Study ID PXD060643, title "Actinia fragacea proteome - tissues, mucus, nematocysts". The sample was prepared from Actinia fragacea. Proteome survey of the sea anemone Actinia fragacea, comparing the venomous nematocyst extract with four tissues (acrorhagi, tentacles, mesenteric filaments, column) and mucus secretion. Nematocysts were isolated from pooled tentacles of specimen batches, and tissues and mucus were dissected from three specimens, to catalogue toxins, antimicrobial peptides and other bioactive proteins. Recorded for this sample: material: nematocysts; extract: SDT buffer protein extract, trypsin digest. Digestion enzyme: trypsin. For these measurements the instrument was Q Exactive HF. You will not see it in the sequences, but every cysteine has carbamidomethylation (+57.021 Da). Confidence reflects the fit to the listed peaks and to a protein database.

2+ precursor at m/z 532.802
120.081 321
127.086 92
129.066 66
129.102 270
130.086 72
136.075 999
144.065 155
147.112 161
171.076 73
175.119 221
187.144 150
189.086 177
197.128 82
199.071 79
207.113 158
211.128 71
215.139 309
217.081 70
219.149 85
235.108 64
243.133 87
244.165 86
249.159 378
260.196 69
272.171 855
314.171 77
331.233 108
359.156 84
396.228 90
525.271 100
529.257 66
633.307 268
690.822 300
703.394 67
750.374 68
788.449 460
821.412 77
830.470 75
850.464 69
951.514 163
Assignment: LYGSDVVALK, 99%
Elemental formula: C49H81N11O15
Share of listed intensity explained: 39%
Backbone bonds with an ion: 5 of 9
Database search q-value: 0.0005
Order taken from the database: G3-V7
Assignments:
| m/z | ion |
|---|---|
| 129.102 | y1-H2O+ |
| 130.086 | y1-NH3+ |
| 136.075 | imm(Y) |
| 147.112 | y1+ |
| 249.159 | a2+ |
| 260.196 | y2+ |
| 314.171 | internal DVV |
| 331.233 | y3+ |
| 359.156 | internal GSDV |
| 788.449 | y8+ |
| 951.514 | y9+ |